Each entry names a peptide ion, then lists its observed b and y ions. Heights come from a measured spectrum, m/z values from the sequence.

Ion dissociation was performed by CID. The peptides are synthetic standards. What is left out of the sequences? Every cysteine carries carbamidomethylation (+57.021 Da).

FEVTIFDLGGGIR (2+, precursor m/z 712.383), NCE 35
277.12, 0.14 = b2 | 288.20, 0.02 = y2 | 345.22, 0.03 = y3 | 376.19, 0.10 = b3 | 402.25, 0.12 = y4 | 459.27, 0.30 = y5 |
474.27, 0.02 = y9²⁺ | 477.23, 0.07 = b4 | 572.35, 0.42 = y6 | 574.33, 0.06 = y11²⁺ | 590.32, 0.21 = b5 | 687.38, 0.21 = y7 |
737.39, 0.04 = b6 | 834.45, 1.00 = y8 | 852.41, 0.06 = b7 | 947.53, 0.25 = y9 | 965.50, 0.08 = b8 | 1022.52, 0.06 = b9 |
1048.58, 0.29 = y10 | 1079.54, 0.02 = b10 | 1136.56, 0.02 = b11 | 1147.65, 0.18 = y11 | 1249.65, 0.06 = b12

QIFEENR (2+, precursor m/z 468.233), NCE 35
242.15, 0.15 = b2 | 289.16, 0.38 = y2 | 347.66, 1.00 = y5²⁺ | 418.20, 0.69 = y3 | 547.25, 0.62 = y4 | 694.32, 0.62 = y5

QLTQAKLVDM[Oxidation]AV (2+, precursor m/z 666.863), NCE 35
242.15, 0.08 = b2 | 336.16, 0.15 = y3 | 343.20, 0.05 = b3 | 451.19, 0.60 = y4 | 471.26, 0.05 = b4 | 495.77, 0.02 = y9²⁺ |
542.29, 0.18 = b5 | 546.29, 0.20 = y10²⁺ | 550.25, 0.25 = y5 | 572.81, 0.30 = b10²⁺ | 608.32, 1.00 = b11²⁺ | 783.47, 0.10 = b7 |
791.43, 0.32 = y7 | 862.47, 0.30 = y8 | 882.54, 0.70 = b8 | 990.53, 0.12 = y9 | 997.57, 0.15 = b9 | 1091.58, 0.45 = y10 |
1144.60, 0.02 = b10

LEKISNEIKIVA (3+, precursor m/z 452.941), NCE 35
189.12, 0.03 = y2 | 242.66, 0.02 = b4²⁺ | 243.13, 0.17 = b2 | 272.20, 0.03 = y5²⁺ | 343.20, 0.03 = b6²⁺ | 371.23, 0.01 = b3 |
393.74, 0.12 = y7²⁺ | 407.72, 0.29 = b7²⁺ | 430.30, 0.24 = y4 | 437.26, 0.11 = y8²⁺ | 464.26, 0.01 = b8²⁺ | 484.31, 0.01 = b4 |
528.31, 0.06 = b9²⁺ | 543.39, 0.27 = y5 | 557.85, 0.80 = y10²⁺ | 571.34, 0.06 = b5 | 584.85, 0.19 = b10²⁺ | 622.37, 0.50 = y11²⁺ |
634.38, 1.00 = b11²⁺ | 672.43, 0.08 = y6 | 685.39, 0.04 = b6 | 814.43, 0.07 = b7 | 927.51, 0.03 = b8

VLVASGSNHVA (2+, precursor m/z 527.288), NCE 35
189.12, 0.02 = y2 | 213.16, 0.44 = b2 | 312.23, 0.32 = b3 | 326.18, 0.03 = y3 | 371.68, 0.04 = y8²⁺ | 383.27, 0.24 = b4 |
421.21, 0.39 = y9²⁺ | 433.23, 0.13 = b9²⁺ | 440.23, 0.10 = y4 | 470.30, 0.64 = b5 | 477.75, 0.11 = y10²⁺ | 482.76, 0.39 = b10²⁺ |
584.28, 0.47 = y6 | 614.35, 0.03 = b7 | 671.31, 0.62 = y7 | 728.39, 0.02 = b8 | 742.35, 0.82 = y8 | 841.42, 1.00 = y9 |
865.45, 0.09 = b9 | 954.50, 0.06 = y10

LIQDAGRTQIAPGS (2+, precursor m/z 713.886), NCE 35
260.12, 0.31 = y3 | 331.16, 0.15 = y4 | 444.25, 0.04 = y5 | 470.26, 0.01 = b4 | 541.30, 0.02 = b5 | 548.81, 0.03 = b10²⁺ |
572.30, 0.02 = y6 | 584.33, 0.11 = b11²⁺ | 598.32, 0.01 = b6 | 600.80, 0.04 = y12²⁺ | 632.85, 0.07 = b12²⁺ | 661.36, 0.10 = b13²⁺ |
673.35, 0.02 = y7 | 754.42, 0.03 = b7 | 855.47, 0.02 = b8 | 886.47, 0.04 = y9 | 957.51, 0.02 = y10 | 983.53, 0.12 = b9 |
1072.54, 0.02 = y11 | 1096.61, 0.38 = b10 | 1167.65, 1.00 = b11

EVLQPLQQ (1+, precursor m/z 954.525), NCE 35
388.22, 0.01 = y3 | 470.26, 0.03 = b4 | 485.27, 1.00 = y4 | 567.31, 0.03 = b5 | 613.33, 0.10 = y5 | 680.40, 0.12 = b6 |
726.41, 0.10 = y6 | 808.46, 0.32 = b7

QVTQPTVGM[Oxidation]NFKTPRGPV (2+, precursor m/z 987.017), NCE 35
457.24, 0.07 = b4 | 525.31, 1.00 = y5 | 626.36, 0.70 = y6 | 710.37, 0.07 = y13²⁺ | 754.46, 0.22 = y7 | 758.90, 0.93 = y14²⁺ |
773.39, 0.04 = b14²⁺ | 811.43, 0.07 = b8 | 822.93, 0.07 = y15²⁺ | 851.44, 0.11 = b15²⁺ | 873.45, 0.67 = y16²⁺ | 901.53, 0.11 = y8 |
922.99, 0.04 = y17²⁺ | 928.48, 0.07 = b17²⁺ | 958.47, 0.04 = b9 | 1015.57, 0.11 = y9 | 1162.60, 0.04 = y10 | 1219.63, 0.67 = y11 |
1318.69, 0.07 = y12 | 1347.67, 0.11 = b12 | 1419.74, 0.07 = y13 | 1448.72, 0.11 = b13 | 1516.79, 0.59 = y14

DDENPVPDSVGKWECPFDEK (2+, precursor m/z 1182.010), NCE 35
360.10, 0.02 = b3 | 391.18, 0.03 = y3 | 474.15, 0.09 = b4 | 538.25, 0.04 = y4 | 571.20, 0.08 = b5 | 635.30, 0.19 = y5 |
648.29, 0.02 = y10²⁺ | 670.27, 0.21 = b6 | 720.33, 0.01 = b13²⁺ | 741.34, 0.09 = y12²⁺ | 784.85, 0.04 = b14²⁺ | 795.33, 0.18 = y6 |
798.85, 0.02 = y13²⁺ | 847.38, 0.32 = y14²⁺ | 864.86, 0.04 = b15²⁺ | 882.35, 0.08 = b8 | 896.91, 0.03 = y15²⁺ | 924.38, 0.15 = y7 |
945.44, 0.35 = y16²⁺ | 969.38, 0.04 = b9 | 1002.46, 0.27 = y17²⁺ | 1044.44, 0.11 = b18²⁺ | 1066.98, 0.52 = y18²⁺ | 1068.45, 0.12 = b10 |
1108.96, 0.07 = b19²⁺ | 1110.46, 0.27 = y8 | 1124.50, 0.40 = y19²⁺ | 1125.47, 0.05 = b11 | 1238.55, 0.02 = y9 | 1253.56, 0.04 = b12 |
1295.57, 0.27 = y10 | 1394.64, 0.04 = y11 | 1439.64, 0.04 = b13 | 1481.67, 0.41 = y12 | 1568.69, 0.18 = b14 | 1596.70, 0.04 = y13 |
1693.75, 1.00 = y14 | 1728.72, 0.13 = b15 | 1825.77, 0.02 = b16 | 1889.87, 0.05 = y16 | 1972.84, 0.02 = b17

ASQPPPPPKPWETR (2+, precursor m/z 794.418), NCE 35
276.17, 0.04 = y2 | 384.19, 0.01 = b4 | 505.77, 0.06 = y8²⁺ | 554.30, 0.34 = y9²⁺ | 602.83, 0.15 = y10²⁺ | 651.35, 1.00 = y11²⁺ |
688.34, 0.06 = y5 | 707.36, 0.14 = b13²⁺ | 715.38, 0.01 = y12²⁺ | 758.90, 0.02 = y13²⁺ | 772.40, 0.02 = b8 | 913.49, 0.03 = y7 |
1010.54, 0.04 = y8 | 1107.59, 0.09 = y9 | 1204.65, 0.12 = y10 | 1301.70, 0.05 = y11 | 1312.67, 0.04 = b12

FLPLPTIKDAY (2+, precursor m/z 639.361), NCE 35
261.16, 0.05 = b2 | 358.21, 0.03 = b3 | 404.22, 0.05 = y7²⁺ | 471.30, 0.05 = b4 | 496.24, 0.03 = y4 | 509.28, 1.00 = y9²⁺ |
548.82, 0.87 = b10²⁺ | 565.83, 0.01 = y10²⁺ | 609.32, 0.01 = y5 | 782.48, 0.02 = b7 | 807.42, 0.38 = y7 | 920.51, 0.02 = y8 |
1017.56, 0.23 = y9 | 1096.64, 0.05 = b10

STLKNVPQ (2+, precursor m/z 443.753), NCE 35
147.08, 0.06 = y1 | 189.09, 0.10 = b2 | 244.13, 1.00 = y2 | 302.17, 0.02 = b3 | 322.19, 0.04 = b6²⁺ | 343.20, 0.03 = y3 |
349.71, 0.09 = y6²⁺ | 370.72, 0.10 = b7²⁺ | 400.24, 0.05 = y7²⁺ | 430.27, 0.02 = b4 | 457.24, 0.02 = y4 | 544.31, 0.02 = b5 |
585.34, 0.12 = y5 | 643.38, 0.97 = b6 | 698.42, 0.29 = y6 | 740.43, 0.09 = b7

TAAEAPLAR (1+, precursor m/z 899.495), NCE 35
444.21, 0.01 = b5 | 456.29, 0.10 = y4 | 527.33, 1.00 = y5 | 541.26, 0.01 = b6 | 654.35, 0.02 = b7 | 656.37, 0.01 = y6 |
725.38, 0.04 = b8 | 727.41, 0.03 = y7 | 798.45, 0.01 = y8